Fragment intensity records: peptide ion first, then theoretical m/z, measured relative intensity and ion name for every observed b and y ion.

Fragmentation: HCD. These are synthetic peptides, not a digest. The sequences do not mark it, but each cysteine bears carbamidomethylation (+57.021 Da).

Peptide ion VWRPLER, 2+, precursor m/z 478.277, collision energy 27
(175.119,100) y1; (286.155,23) b2; (304.162,2) y2; (335.703,10) y5 2+; (391.221,4) b6 2+; (428.743,9) y6 2+; (442.256,41) b3; (514.298,90) y4; (652.393,8) b5; (670.399,2) y5;
(781.436,88) b6

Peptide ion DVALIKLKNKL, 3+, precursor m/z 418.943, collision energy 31
(215.103,29) b2; (260.197,6) y2; (286.140,8) b3; (372.261,14) y6 2+; (374.240,6) y3; (428.803,27) y7 2+; (485.345,20) y8 2+; (502.335,10) y4; (520.863,100) y9 2+; (615.419,16) y5;
(743.514,25) y6; (856.598,12) y7

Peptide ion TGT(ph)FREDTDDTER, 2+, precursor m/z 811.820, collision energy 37
(159.076,4) b2; (175.119,62) y1; (304.162,6) y2; (405.209,100) y3; (520.236,60) y4; (568.744,16) y9 2+; (635.263,8) y5; (642.279,66) y10 2+; (736.311,53) y6; (851.338,17) y7;
(980.380,32) y8

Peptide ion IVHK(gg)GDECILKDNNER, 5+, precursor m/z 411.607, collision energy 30
(175.119,52) y1; (213.160,16) b2; (304.162,37) y2; (350.219,19) b3; (382.706,9) b6 2+; (388.188,64) y6 2+; (418.204,14) y3; (427.220,18) b10 3+; (444.730,85) y7 2+; (447.227,28) b7 2+;
(501.272,23) y8 2+; (527.243,19) b8 2+; (532.247,27) y4; (581.288,5) y9 2+; (647.274,100) y5; (764.405,8) b6; (775.369,32) y6; (888.453,5) y7; (893.448,6) b7; (1053.478,5) b8

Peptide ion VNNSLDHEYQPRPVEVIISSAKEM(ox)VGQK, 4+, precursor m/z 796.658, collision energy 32
(147.113,42) y1; (214.119,42) b2; (332.193,26) y3; (418.221,16) y7 2+; (431.261,11) y4; (453.739,11) y8 2+; (497.255,16) y9 2+; (540.771,16) y10 2+; (578.297,11) y5; (597.313,21) y11 2+;
(707.339,32) y6; (767.911,16) y14 2+; (835.434,21) y7; (847.776,21) y22 3+; (886.118,26) y23 3+; (889.926,79) b15 2+; (906.471,21) y8; (918.457,16) b24 3+; (939.461,100) b16 2+; (951.480,11) b25 3+;
(952.824,11) y25 3+; (970.487,26) b26 3+; (990.838,16) y26 3+; (993.503,32) y9; (996.003,89) b17 2+; (1052.545,42) b18 2+; (1080.535,37) y10; (1193.620,26) y11; (1200.528,11) b10

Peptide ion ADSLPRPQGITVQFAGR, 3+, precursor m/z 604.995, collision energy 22
(187.071,7) b2; (232.140,1) y2; (274.103,8) b3; (289.656,1) y5 2+; (303.178,2) y3; (339.190,2) y6 2+; (387.187,5) b4; (389.714,2) y7 2+; (450.246,6) y4; (518.283,4) b10 2+;
(568.807,4) b11 2+; (578.305,12) y5; (587.322,2) y11 2+; (618.341,2) b12 2+; (665.373,1) y12 2+; (677.373,5) y6; (682.370,2) b13 2+; (713.899,100) y13 2+; (770.441,5) y14 2+; (778.421,9) y7;
(813.957,26) y15 2+; (871.471,3) y16 2+; (922.474,2) b9; (1035.558,4) b10; (1136.606,2) b11